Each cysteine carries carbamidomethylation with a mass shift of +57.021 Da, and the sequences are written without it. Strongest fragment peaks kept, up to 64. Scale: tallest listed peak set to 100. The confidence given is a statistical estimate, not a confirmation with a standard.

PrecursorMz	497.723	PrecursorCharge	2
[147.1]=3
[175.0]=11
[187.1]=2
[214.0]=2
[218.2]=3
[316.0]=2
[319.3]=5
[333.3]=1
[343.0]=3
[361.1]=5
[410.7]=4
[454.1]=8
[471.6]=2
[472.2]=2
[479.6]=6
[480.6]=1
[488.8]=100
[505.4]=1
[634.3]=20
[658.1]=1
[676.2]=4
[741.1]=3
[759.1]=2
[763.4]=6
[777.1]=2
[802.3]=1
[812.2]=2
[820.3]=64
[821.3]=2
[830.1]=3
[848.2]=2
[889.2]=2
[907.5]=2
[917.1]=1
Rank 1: SSGEEWTAK (0.99)
Modified residues: none; Elemental formula: C42H63N11O17; Monoisotopic mass: 993.4403 Da; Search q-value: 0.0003; Protein's organism: Oryza sativa; Measured neutral mass: 993.431 Da; Residues the ladder does not order: E5-W6, A8-K9
Peak identities: b2 = 175.0, b3-H2O = 214.0, y2 = 218.2, y3 = 319.3, b4-H2O = 343.0, b4 = 361.1, y7 2+ = 410.7, y8 2+ = 454.1, b5-H2O = 472.2, prec-H2O 2+ = 488.8, y5 = 634.3, b6 = 676.2, y6 = 763.4, y7 = 820.3, y7 iso1 = 821.3, y8 = 907.5

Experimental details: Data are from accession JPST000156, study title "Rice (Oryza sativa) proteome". In terms of species, the sample is from Oryza sativa. Sample conditions: material: undifferentiated cultured cells; extract: tryptic digest; fraction: IEF fraction 1. Peptides were generated by digestion with trypsin. Analysis was carried out on LTQ Orbitrap. Fragment tolerance: 0.5 m/z.